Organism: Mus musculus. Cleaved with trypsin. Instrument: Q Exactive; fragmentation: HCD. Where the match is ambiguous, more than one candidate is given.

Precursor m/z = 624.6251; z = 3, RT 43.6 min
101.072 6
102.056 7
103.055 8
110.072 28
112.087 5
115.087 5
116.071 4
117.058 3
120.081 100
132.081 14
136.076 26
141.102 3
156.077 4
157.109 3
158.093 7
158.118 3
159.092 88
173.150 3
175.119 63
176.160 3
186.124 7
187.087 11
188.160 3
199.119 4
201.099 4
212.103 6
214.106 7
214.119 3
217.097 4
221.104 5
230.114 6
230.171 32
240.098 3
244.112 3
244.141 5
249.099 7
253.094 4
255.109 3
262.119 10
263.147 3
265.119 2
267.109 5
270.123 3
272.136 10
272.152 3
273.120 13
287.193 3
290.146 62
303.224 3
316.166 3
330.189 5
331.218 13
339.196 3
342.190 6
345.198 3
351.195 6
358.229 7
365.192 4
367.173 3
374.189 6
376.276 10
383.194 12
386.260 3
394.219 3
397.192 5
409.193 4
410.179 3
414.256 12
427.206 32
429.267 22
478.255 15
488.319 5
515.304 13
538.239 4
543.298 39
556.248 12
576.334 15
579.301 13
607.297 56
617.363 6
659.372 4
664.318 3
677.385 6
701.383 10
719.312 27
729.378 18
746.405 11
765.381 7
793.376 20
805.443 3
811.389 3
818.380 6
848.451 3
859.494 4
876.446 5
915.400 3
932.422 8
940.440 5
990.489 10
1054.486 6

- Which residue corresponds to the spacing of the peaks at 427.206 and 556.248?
  The match is glutamate (E): gap 129.042, residue mass 129.043.

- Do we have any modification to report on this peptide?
  The answer is yes: a TMT 6/10/11-plex tag on the N-terminus, oxidation on M2 and deamidation on N11.

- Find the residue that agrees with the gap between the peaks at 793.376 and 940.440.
  The spacing comes out at 147.064. That corresponds to phenylalanine (F), residue mass 147.068.

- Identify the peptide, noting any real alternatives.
  [TMT6plex]-TM[Oxidation]EWFNVYEHN[Deamidated]R
Certainty: 99%

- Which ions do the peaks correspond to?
  - Imm-E, 102.056
- Imm-H, 110.072
- Imm-R-NH3, 112.087
- Imm-F, 120.081
- Imm-Y, 136.076
- y1-H2O, 157.109
- y1-NH3, 158.093
- Imm-W, 159.092
- y1, 175.119
- int NV-CO, 186.124
- y3²⁺, 214.106
- int NV, 214.119
- tag ion, 230.171
- int EH-H2O, 249.099
- int HN[Deamidated], 253.094
- int FN, 262.119
- int EH, 267.109
- y2-H2O, 272.136
- y2-NH3, 273.120
- y2, 290.146
- a1, 303.224
- b1, 331.218
- y3-H2O, 409.193
- y3-NH3, 410.179
- b2-CH4SO, 414.256
- y3, 427.206
- b2, 478.255
- y4-H2O, 538.239
- b3-CH4SO, 543.298
- y4, 556.248
- a3, 579.301
- b3, 607.297
- y5, 719.312
- b4-CH4SO, 729.378
- a4, 765.381
- b4, 793.376
- y6, 818.380
- b5-CH4SO, 876.446
- y7-NH3, 915.400
- y7, 932.422
- b5, 940.440
- b6-CH4SO, 990.489
- b6, 1054.486

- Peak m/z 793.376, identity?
  That peak, m/z 793.376, is b4: the first 4 residues (TMEW), charge 1+.

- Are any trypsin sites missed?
  Missed cleavages: none.

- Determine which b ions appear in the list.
  b1, b2, b3, b4, b5 and b6.

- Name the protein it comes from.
  Myosin-binding protein C, fast-type (Mybpc2, Q5XKE0), residues 971 to 982.